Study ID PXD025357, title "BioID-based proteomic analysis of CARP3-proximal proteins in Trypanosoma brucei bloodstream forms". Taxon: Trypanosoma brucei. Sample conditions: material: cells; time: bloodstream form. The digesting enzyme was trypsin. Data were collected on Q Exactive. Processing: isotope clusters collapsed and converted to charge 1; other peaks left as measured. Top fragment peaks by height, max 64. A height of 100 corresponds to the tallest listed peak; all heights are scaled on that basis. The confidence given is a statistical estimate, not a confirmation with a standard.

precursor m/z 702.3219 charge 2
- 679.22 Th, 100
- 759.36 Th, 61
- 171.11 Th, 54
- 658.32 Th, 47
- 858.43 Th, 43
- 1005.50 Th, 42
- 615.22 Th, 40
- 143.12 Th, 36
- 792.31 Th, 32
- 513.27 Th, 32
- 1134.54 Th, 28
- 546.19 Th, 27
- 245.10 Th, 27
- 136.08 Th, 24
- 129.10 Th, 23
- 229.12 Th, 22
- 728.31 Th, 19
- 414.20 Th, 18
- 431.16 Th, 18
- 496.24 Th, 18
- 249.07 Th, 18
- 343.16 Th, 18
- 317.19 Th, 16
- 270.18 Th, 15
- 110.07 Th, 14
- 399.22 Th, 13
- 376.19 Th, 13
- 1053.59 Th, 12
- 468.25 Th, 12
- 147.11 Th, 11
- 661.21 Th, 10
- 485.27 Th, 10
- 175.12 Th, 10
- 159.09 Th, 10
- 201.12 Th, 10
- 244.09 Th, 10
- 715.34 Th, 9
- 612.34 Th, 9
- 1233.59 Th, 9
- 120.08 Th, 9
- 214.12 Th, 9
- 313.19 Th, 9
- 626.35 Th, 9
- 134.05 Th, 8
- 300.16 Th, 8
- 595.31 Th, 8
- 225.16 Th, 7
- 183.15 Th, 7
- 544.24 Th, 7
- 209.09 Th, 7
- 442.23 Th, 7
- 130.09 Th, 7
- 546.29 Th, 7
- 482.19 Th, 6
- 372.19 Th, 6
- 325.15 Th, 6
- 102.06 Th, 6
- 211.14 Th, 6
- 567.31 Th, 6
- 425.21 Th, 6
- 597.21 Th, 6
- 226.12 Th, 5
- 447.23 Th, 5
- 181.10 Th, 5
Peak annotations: 134.05 -> y1; 249.07 -> y2; 679.22 -> y6; 792.31 -> y7; 171.11 -> b2; 300.16 -> b3; 414.20 -> b4; 513.27 -> b5; 612.34 -> b6; 615.22 -> y6-CH4SO; 661.21 -> y6-H2O; 728.31 -> y7-CH4SO; 496.24 -> b5-NH3; 595.31 -> b6-NH3; 143.12 -> a2; 485.27 -> a5; 313.19 -> internal NVV; 325.15 -> internal VEN-H2O; 343.16 -> internal VEN; 431.16 -> internal PM[+15.9949]GE; 442.23 -> internal VENV; 546.19 -> internal PM[+15.9949]GED; 102.06 -> E immonium
Sequence: AVENVVLPM[+15.9949]GEDD
Chance of being right: 99%
Next best: n/a
PTMs: oxidation on M9 | Elemental formula: C58H94N14O24S | Monoisotopic mass: 1402.6286 Da | Precursor mass error: +0.5 ppm | Explained intensity: 46% | Protein match: GTP-binding nuclear protein (Tb03.27F10.90, Q57WZ3) | Location: 205-217 | Organism: Trypanosoma brucei | Stretches of unproven order: A1-V2, P8-E11